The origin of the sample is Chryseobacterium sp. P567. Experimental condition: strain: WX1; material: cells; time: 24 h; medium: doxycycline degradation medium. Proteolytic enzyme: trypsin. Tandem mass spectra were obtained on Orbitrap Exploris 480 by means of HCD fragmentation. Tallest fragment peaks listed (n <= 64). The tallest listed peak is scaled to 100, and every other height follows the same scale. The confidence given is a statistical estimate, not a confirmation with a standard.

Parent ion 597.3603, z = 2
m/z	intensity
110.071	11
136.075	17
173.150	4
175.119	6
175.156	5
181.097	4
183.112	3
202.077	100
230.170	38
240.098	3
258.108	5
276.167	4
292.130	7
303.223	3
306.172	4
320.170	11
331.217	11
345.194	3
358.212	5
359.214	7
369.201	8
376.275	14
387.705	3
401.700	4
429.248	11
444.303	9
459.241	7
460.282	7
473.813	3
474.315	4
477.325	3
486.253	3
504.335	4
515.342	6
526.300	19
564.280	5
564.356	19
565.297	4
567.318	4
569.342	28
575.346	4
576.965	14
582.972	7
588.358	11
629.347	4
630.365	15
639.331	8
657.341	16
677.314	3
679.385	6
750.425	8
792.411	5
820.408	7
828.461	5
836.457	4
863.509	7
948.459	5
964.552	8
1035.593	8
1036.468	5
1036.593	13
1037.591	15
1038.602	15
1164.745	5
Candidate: [TMT6plex]-TLADSTK[TMT6plex] 0.99
PTMs: a TMT 6/10/11-plex tag on the N-terminus and a TMT 6/10/11-plex tag on K7; Calculated mass: 1192.7069 Da; Explained intensity: 24%; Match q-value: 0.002
Fragment ions: cleaved tag 230.170 | a1 303.223 | b1 331.217 | y1 376.275 | b2 444.303 | y2 477.325 | b3 515.342 | y3 564.356 | prec-H2O++ 588.358 | b4 630.365 | y4 679.385 | y5 750.425 | y6 863.509